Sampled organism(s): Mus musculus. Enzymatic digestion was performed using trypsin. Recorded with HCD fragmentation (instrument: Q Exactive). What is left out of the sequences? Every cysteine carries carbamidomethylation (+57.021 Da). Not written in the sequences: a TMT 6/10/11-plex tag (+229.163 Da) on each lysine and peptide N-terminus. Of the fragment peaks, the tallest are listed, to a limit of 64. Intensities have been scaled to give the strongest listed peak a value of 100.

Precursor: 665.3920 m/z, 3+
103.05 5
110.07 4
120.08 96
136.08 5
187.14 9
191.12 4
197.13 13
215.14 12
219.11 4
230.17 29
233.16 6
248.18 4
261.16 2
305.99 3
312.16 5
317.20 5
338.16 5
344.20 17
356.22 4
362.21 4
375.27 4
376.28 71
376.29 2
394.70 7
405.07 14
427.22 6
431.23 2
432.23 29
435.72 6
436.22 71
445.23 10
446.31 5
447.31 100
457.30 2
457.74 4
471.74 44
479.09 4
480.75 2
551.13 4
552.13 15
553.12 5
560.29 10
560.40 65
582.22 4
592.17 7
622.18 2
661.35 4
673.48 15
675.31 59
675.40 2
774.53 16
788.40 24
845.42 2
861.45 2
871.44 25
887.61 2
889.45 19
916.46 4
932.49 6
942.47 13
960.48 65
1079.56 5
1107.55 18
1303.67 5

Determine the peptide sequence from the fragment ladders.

The precursor, m/z 665.3920 with charge state 3+, has neutral mass 1993.154 Da.

Here is the y series, read from the C-terminus and starting from water plus a proton (19.018):
y1 376.28: +357.26 = K(+229.16)
y2 447.31: +71.03 = A
y3 560.40: +113.09 = L/I
y4 673.48: +113.08 = L/I
y5 774.53: +101.05 = T
y6 887.61: +113.08 = L/I
Step from the final y ion to the whole peptide (MH+): 1106.55 = a stretch that the mass alone does not identify

For the b series, read from the N-terminus and start from a proton (1.007):
b1 317.20: +316.19 = S with the terminal +229.16
b2 432.23: +115.03 = perhaps D
b? 560.29: +128.06 = tentatively Q, or A + G, order unknown
b? 675.31: +115.02 = D
b? 788.40: +113.09 = L/I
b? 889.45: +101.05 = T
b? 960.48: +71.03 = A
b? 1107.55: +147.07 = F

That gives S{115.03}{128.06}DLTAFLTLLAK; these steps do not settle the rest. Mass does not tell L from I, so L stands for either.

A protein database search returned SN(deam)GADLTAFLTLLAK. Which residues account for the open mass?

115.03 = N(deam) (calculated 115.027)
128.06 = GA (calculated 128.059)
Calculated mass 1993.150 Da; observed 1993.154 Da.

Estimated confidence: 0.99
Fragment assignments:
  376.28 y1 +K
  447.31 y2 +A
  560.40 y3 +L
  673.48 y4 +L
  774.53 y5 +T
  887.61 y6 +L
  317.20 b1 +S
  432.23 b2 +N(deam)
  560.29 b4 +GA
  675.31 b5 +D
  788.40 b6 +L
  889.45 b7 +T
  960.48 b8 +A
  1107.55 b9 +F
  871.44 b7-H2O
  942.47 b8-H2O
  1303.67 b11-H2O
  861.45 a7
  932.49 a8
  1079.56 a9
  187.14 LT-CO internal
  191.12 AF-CO internal
  197.13 LT-H2O internal
  215.14 LT internal
  219.11 AF internal
  233.16 FL-CO internal
  261.16 FL internal
  344.20 FLT-H2O internal
  362.21 FLT internal
  120.08 immonium F
  230.17 whole tag